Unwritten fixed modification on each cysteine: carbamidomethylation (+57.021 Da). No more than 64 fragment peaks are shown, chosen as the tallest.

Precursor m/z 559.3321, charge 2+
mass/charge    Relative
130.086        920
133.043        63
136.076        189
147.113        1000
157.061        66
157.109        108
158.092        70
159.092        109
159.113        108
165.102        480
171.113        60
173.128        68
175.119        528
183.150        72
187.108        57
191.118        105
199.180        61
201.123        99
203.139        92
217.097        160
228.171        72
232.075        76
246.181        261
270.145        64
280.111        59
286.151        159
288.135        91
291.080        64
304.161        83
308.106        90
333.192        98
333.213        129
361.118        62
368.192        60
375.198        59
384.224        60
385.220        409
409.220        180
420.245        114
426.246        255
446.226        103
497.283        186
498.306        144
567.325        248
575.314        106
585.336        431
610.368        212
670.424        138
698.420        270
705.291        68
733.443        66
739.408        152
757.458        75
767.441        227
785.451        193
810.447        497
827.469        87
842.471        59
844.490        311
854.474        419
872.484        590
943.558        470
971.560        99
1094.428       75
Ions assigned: y1 = 147.113 | y2 = 246.181 | y3 = 333.213 | y4 = 420.245 | y7 = 733.443 | b3 = 385.220 | b4 = 498.306 | b5 = 585.336 | b6 = 698.420 | b7 = 785.451 | b8 = 872.484 | b9 = 971.560 | y1-NH3 = 130.086 | y2-H2O = 228.171 | b3-NH3 = 368.192 | b5-H2O = 567.325 | b7-H2O = 767.441 | b7-H2O++ = 384.224 | b8-H2O = 854.474 | a6 = 670.424 | a7 = 757.458 | a8 = 844.490 | a9 = 943.558 | internal SV-CO = 159.113 | internal IS-CO = 173.128 | internal SV = 187.108 | internal IS = 201.123
Suggested sequence: RIDISLSSVK, very strong
PTMs: none; Formula: C48H88N14O16; Theoretical neutral mass: 1116.6503 Da; Precursor mass error: -0.6 ppm; Share of listed intensity explained: 58%; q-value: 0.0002; Organism: Equus caballus; Neutral mass: 1116.650 Da
Likely also present: FCAELAPGPR [z=2] - y1 = 175.119 | b2 = 308.106 | y4 = 426.246 | y5 = 497.283 | y6 = 610.368 | y7 = 739.408 | y8 = 810.447

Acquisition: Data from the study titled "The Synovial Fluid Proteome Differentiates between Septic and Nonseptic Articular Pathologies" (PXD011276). The biological source of the sample is Equus caballus. Sample conditions: material: synovial fluid; health: healthy; collection: post mortem, abattoir; extract: ProteoMiner low-abundance protein enrichment, on-bead tryptic digest. Protease for the digest: trypsin. Spectra were acquired on Q Exactive.